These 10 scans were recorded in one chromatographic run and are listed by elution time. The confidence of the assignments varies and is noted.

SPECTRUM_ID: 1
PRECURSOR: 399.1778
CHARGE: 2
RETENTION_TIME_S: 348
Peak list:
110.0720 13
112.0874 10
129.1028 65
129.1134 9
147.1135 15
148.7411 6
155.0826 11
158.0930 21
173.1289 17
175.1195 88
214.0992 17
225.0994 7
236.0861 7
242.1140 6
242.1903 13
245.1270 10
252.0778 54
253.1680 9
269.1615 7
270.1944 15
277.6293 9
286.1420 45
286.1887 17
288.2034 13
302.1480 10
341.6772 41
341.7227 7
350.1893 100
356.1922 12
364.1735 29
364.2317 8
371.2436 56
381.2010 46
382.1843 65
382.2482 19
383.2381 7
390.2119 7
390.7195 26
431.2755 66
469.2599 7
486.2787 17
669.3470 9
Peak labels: none made
Interpretation: no confident match

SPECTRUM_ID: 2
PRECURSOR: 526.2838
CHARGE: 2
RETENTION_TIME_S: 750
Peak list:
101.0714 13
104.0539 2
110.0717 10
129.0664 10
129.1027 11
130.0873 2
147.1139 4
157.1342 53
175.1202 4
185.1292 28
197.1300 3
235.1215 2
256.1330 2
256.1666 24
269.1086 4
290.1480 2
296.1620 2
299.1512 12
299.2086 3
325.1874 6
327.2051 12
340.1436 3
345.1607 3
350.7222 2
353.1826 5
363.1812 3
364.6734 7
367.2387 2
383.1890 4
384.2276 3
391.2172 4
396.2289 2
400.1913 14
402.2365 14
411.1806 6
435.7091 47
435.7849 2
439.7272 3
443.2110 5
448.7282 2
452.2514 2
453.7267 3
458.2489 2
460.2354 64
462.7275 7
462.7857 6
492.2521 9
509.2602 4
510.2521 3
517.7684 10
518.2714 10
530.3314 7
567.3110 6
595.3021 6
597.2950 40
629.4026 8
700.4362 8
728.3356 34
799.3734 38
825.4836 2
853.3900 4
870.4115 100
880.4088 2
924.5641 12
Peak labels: none made
Interpretation: no peptide assigned

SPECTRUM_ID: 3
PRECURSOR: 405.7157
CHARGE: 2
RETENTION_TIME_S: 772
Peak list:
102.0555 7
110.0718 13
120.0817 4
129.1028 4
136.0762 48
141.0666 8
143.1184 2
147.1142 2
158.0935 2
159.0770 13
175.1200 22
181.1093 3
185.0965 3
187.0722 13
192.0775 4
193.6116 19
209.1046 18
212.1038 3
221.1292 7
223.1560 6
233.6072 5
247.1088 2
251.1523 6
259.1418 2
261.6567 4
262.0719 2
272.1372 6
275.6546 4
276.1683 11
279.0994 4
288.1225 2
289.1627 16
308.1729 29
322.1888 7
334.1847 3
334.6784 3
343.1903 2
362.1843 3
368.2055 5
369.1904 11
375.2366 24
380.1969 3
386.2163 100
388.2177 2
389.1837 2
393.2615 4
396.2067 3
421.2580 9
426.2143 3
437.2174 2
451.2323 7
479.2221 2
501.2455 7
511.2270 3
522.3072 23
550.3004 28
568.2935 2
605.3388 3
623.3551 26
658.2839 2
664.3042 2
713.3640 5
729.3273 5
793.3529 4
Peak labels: none made
Interpretation: no peptide assigned
Some peaks fit a peptide that may have been co-isolated: VAHIEYDPNR, 3+, precursor 405.21. Ions: y1 175.12, y2 289.16, b3 308.17, y3 386.22, b4 421.26, y4 501.25, b5 550.30, y5 664.30, b6 713.36, y6 793.35

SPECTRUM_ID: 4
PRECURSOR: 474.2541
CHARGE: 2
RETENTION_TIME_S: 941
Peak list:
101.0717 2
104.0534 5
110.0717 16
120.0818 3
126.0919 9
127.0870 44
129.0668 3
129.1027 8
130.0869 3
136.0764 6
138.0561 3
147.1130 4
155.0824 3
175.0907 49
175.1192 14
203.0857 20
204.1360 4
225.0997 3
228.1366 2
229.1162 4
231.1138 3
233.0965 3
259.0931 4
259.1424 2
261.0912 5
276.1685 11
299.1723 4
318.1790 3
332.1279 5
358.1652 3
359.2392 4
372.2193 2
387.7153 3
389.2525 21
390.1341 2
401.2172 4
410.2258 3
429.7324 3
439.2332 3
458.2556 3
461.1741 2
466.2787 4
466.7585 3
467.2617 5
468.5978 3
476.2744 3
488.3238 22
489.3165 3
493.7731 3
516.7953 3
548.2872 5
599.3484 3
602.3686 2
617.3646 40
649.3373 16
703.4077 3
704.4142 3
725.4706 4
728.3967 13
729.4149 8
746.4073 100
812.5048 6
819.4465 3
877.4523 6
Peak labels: [(101.07, "a2"), (104.05, "M immonium"), (126.09, "K(ac)-NH3 immonium"), (129.07, "b2"), (175.12, "y1"), (299.17, "b3"), (401.22, "y6-H2O++"), (410.23, "y6++"), (429.73, "y7-H2O++"), (548.29, "y4"), (649.34, "y5"), (819.45, "y6")]
Interpretation: AGK(ac)TEMLR (prob. 0.60)

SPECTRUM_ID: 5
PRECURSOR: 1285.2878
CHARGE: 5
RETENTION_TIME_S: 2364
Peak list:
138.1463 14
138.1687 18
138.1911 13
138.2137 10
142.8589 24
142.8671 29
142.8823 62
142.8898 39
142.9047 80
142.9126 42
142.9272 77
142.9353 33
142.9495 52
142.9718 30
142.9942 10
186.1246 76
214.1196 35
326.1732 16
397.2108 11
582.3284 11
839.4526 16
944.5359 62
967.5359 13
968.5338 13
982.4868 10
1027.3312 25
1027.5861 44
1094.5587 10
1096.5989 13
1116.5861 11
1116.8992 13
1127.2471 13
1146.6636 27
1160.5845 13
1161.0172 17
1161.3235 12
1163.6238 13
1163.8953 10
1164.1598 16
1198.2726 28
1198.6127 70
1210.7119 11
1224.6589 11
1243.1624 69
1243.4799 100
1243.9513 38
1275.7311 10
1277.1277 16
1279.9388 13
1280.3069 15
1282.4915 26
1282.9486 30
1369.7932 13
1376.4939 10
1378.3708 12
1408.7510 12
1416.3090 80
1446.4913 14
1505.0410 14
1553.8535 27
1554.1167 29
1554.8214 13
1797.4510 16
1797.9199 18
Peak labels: none made
Interpretation: unknown

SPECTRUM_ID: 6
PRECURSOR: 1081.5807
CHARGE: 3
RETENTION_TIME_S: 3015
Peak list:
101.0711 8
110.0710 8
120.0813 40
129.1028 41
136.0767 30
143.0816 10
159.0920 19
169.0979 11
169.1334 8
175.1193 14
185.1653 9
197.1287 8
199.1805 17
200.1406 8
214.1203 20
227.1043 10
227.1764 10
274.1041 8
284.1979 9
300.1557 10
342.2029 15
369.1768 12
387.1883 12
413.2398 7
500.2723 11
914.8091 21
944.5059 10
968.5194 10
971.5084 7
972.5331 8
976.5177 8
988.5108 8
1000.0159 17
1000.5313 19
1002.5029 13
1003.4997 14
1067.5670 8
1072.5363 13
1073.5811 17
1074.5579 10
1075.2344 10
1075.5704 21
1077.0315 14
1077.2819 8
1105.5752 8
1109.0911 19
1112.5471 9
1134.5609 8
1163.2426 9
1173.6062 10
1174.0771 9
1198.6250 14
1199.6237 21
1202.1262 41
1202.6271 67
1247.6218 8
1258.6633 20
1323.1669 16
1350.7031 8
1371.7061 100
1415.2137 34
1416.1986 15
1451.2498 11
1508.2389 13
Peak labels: none made
Interpretation: unknown

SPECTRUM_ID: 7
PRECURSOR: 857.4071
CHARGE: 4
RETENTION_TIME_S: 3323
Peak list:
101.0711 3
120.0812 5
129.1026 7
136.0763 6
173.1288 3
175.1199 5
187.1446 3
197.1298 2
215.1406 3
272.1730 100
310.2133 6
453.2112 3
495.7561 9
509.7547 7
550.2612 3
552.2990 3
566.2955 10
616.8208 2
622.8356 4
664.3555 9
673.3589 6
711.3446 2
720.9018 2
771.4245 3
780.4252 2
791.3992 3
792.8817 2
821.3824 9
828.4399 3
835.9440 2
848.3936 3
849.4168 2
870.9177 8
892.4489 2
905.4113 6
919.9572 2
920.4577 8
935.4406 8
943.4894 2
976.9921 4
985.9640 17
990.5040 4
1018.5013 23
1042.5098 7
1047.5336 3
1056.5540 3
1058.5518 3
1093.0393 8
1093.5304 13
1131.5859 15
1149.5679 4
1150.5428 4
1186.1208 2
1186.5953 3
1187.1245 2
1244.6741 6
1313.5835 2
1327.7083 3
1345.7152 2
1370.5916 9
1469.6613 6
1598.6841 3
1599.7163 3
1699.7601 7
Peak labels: none made
Interpretation: unidentified
Some peaks fit a peptide that may have been co-isolated: FQDRTAEGILLTLTEVGYATLEDRADYDPR, 4+, precursor 857.94. Ions: y1 175.12, y2 272.17, y4 550.26, b7 848.39, b8 905.41, b9 1018.50, b10 1131.59, b12 1345.72

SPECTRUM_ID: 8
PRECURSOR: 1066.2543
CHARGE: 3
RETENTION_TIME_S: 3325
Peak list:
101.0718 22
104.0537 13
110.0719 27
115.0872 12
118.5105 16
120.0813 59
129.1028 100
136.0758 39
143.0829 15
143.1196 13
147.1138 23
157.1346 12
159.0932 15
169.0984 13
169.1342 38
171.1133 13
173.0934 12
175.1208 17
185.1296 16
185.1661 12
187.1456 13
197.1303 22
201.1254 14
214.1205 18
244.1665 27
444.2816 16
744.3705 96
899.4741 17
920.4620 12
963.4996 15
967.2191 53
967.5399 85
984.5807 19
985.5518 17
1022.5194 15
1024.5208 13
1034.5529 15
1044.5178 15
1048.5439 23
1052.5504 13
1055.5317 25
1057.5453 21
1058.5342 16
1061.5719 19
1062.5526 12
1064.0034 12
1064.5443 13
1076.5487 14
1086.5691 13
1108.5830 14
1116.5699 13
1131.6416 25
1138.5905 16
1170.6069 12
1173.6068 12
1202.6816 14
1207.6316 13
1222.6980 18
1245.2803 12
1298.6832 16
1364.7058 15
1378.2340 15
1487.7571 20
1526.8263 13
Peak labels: none made
Interpretation: no peptide assigned

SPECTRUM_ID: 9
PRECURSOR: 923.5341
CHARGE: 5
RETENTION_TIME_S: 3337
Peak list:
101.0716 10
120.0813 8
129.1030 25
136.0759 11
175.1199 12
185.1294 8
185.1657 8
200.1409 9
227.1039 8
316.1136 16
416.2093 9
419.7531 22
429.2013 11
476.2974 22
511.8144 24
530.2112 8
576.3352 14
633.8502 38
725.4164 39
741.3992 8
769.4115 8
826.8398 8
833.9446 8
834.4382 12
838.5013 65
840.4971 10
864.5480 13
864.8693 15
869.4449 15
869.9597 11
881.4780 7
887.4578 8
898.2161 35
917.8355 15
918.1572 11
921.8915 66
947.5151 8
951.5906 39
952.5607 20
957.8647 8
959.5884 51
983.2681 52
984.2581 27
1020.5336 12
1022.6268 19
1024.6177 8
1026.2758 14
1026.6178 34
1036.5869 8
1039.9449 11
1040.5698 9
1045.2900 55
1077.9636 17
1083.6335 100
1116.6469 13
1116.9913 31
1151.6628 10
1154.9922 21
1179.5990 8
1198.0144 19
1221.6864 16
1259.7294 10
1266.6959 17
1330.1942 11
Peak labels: none made
Interpretation: unassigned

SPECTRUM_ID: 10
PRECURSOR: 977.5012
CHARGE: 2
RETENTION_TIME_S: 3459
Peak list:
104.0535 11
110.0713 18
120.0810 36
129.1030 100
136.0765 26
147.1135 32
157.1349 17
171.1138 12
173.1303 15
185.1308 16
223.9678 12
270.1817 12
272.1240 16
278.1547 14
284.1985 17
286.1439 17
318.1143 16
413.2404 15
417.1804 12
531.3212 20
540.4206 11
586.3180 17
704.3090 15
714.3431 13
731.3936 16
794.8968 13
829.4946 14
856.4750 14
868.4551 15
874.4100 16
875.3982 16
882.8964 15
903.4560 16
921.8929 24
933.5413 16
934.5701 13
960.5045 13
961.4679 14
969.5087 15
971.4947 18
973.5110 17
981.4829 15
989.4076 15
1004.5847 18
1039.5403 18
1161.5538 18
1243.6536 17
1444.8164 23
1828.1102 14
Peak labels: none made
Interpretation: not identified

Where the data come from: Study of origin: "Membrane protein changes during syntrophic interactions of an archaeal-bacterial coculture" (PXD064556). The study's record names Nitratidesulfovibrio vulgaris str. Hildenborough and Methanococcus maripaludis S2. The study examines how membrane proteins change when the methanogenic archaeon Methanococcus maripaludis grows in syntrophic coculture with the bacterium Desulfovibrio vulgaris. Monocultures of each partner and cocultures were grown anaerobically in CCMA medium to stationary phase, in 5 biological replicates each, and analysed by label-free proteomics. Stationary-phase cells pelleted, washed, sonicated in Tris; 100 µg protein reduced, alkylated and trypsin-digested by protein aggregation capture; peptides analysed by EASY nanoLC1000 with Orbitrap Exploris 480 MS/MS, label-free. Sample details: material: whole cells; medium: CCMA medium, anaerobic, 37 °C; time: stationary phase. For digestion, trypsin was used. Tandem mass spectra were obtained on Orbitrap Exploris 480 by means of HCD fragmentation.